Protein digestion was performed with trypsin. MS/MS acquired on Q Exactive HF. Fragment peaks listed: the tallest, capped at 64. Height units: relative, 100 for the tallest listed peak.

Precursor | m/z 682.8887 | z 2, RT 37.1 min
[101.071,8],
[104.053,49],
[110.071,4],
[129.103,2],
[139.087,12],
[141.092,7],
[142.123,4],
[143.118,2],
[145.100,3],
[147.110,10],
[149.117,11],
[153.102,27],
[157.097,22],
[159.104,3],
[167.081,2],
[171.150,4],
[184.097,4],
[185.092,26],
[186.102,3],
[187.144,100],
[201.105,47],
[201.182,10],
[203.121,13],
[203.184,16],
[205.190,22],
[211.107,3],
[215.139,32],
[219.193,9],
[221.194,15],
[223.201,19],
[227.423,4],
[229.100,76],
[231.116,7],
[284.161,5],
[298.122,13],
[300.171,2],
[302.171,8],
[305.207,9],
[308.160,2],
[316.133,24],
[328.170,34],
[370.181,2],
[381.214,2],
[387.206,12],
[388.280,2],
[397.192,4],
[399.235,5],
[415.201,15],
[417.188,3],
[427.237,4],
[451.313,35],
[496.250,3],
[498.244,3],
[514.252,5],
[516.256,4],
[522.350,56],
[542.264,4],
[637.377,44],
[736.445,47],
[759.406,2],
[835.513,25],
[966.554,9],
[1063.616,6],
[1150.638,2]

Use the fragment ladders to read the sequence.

For precursor m/z 682.8887 and charge 2+: neutral mass 1363.763 Da.

From a start of water plus a proton (19.018), the y ions read from the C-terminal end:
y1 451.313: +432.295 = K(+304.21)
y2 522.350: +71.037 = A
y3 637.377: +115.027 = D
y4 736.445: +99.068 = V
y5 835.513: +99.068 = V
y6 966.554: +131.041 = M
y7 1063.616: +97.062 = P
y8 1150.638: +87.022 = S
Last y ion to MH+: 214.13 = a gap, perhaps L/I + T

With a proton (1.007) as the starting point, the b ladder from the N-terminus reads:
b2 215.139: +214.132 = a gap, perhaps L/I + T
b3 302.171: +87.032 = S

What the steps support is [214.132]SPMVVDAK[+304.2054]; they leave the rest open.

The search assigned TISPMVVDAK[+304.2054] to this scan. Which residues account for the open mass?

Gap 214.132 -> TI (214.132)
Whole peptide: calculated 1363.769 Da, measured 1363.763.

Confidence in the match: firm
Peaks accounted for: 451.313 [y1], 522.350 [y2], 637.377 [y3], 736.445 [y4], 835.513 [y5], 966.554 [y6], 1063.616 [y7], 1150.638 [y8], 215.139 [b2], 302.171 [b3], 284.161 [b3-H2O], 381.214 [b4-H2O], 187.144 [a2], 157.097 [internal SP-CO], 167.081 [internal SP-H2O], 185.092 [internal SP], 201.105 [internal PM-CO], 203.121 [internal MV-CO], 229.100 [internal PM], 231.116 [internal MV], 298.122 [internal SPM-H2O], 316.133 [internal SPM], 328.170 [internal PMV], 415.201 [internal SPMV], 427.237 [internal PMVV], 542.264 [internal PMVVD], 104.053 [imm(M)]